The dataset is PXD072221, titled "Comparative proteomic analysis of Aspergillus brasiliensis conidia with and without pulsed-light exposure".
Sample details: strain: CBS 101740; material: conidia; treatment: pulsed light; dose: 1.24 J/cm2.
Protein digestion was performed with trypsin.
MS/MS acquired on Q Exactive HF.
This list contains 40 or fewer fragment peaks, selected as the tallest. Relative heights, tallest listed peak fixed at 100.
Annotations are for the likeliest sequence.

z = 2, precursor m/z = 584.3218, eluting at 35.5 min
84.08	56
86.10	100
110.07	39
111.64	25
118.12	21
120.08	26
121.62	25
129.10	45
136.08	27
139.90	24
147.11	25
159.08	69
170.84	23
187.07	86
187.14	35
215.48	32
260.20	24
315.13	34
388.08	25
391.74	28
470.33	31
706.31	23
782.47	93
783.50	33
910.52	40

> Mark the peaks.
147.11	y1
260.20	y2
470.33	y4
782.47	y7
391.74	y7^2
910.52	y9
187.07	b2
315.13	b4
129.10	y1-H2O
159.08	a2
84.08	immonium K-NH3
86.10	immonium L/I

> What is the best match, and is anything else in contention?
1. DAAGAPNTPILK, probability 0.99

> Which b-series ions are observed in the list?
b2 and b4.

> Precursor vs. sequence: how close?
The calculated m/z equals 584.3220; accordingly, the error equals -0.4 ppm.